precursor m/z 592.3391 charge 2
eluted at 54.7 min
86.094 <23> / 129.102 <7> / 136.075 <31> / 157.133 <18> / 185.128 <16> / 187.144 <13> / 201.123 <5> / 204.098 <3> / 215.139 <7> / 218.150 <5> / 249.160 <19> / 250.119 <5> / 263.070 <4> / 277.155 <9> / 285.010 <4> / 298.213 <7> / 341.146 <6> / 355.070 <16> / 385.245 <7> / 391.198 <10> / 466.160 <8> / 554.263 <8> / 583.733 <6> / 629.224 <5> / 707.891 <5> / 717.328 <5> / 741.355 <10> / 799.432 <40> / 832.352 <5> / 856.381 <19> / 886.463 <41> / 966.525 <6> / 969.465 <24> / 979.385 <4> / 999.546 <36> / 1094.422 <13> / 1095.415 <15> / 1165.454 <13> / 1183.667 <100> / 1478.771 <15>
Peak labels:
ion	m/z
y2 +KA	218.150
y7	799.432
y8 +S	886.463
y9 +I	999.546
b2 +AL	185.128
b3 +I	298.213
b4 +S	385.245
b9	966.525
y2-17	201.123
a2	157.133
parent	1183.667
int PEN	341.146
immonium L/I	86.094
ID: ALISPENLQKA
Reliability: 90%
Theoretical neutral mass: 1182.6608 Da; Precursor error: +2.4 ppm; Explained intensity: 52%; Backbone bonds with an ion: 4 of 10; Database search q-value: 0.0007; Protein match: WD repeat-containing protein 7 (WDR7, Q9Y4E6); Location: 713-723; Observed mass: 1182.664 Da; Stretches of unproven order: A1-L2, P5-Q9, K10-A11
Likely co-fragmented peptide: YINYYDM(ox)NA [z=2] - y2 204.098, b2 277.155, b3 391.198, y4 466.160, b4 554.263, y5 629.224, b5 717.328, b6 832.352, b7 979.385

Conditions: Taxonomy: Homo sapiens. Recorded for this sample: run type: fraction series; strain: SK-N-MC expressing HLA-A*02:01; material: cells; health: Ewing sarcoma; treatment: untreated; extract: HLA class I peptides (bb7.2 immunoprecipitation); fraction: 8. The peptides were not produced by a protease digestion step. Run on Orbitrap Fusion.